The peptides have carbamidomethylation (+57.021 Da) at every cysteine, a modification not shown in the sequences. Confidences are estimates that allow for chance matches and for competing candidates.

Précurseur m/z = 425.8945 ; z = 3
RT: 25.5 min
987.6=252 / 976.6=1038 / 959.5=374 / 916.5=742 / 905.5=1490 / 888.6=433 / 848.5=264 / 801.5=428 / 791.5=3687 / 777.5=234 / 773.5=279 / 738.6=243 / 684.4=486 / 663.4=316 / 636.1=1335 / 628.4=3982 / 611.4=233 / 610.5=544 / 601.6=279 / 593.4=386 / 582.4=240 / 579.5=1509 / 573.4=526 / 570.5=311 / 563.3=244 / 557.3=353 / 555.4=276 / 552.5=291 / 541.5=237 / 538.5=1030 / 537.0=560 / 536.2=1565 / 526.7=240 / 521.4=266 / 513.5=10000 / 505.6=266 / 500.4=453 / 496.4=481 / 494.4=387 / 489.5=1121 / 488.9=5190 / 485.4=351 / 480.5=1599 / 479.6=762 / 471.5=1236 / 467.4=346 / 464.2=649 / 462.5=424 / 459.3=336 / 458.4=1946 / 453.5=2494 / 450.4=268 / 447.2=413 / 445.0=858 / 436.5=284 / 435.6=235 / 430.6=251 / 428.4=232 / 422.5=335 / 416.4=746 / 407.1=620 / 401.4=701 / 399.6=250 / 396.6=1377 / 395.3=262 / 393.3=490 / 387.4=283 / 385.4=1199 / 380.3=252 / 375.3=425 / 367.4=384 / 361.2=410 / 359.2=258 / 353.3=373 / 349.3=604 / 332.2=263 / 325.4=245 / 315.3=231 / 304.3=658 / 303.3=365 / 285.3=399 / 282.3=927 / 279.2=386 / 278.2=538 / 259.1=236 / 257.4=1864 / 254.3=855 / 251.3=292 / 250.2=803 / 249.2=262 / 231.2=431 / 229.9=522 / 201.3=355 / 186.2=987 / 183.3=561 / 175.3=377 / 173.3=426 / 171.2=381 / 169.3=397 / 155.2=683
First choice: EAVANYDPIRK
Certainty: 99%
Mods: none; Chemical formula: C56H90N16O18; Theoretical neutral mass: 1274.6619 Da; Bond coverage: 8 of 10; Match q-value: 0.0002; Order taken from the database: E1-A2, R10-K11
Labelled peaks:
186.2,b4 2+
257.4,y4 2+
282.3,b3-H2O
303.3,y2
396.6,y6 2+
416.4,y3
453.5,y7 2+
488.9,y8 2+
513.5,y4
538.5,y9 2+
628.4,y5
791.5,y6
905.5,y7
976.6,y8

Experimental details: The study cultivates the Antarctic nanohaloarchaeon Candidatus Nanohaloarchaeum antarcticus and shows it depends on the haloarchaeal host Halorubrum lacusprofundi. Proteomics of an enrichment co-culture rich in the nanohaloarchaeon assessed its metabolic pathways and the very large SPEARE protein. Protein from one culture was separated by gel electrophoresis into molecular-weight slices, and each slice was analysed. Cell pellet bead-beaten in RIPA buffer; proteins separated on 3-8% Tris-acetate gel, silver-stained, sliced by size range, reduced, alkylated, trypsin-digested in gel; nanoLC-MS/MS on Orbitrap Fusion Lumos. Conditions of this sample: run type: fraction series; organism: Candidatus Nanohaloarchaeum antarcticus with Halorubrum lacusprofundi (enrichment co-culture); material: cells (whole cell protein extract); extract: SDS-PAGE gel slice, in-gel trypsin digest; fraction: gel slice 52-95 kDa. The sample was digested using trypsin. Data acquired on Orbitrap Fusion Lumos. The fragment scans are low resolution (about ±0.5 m/z).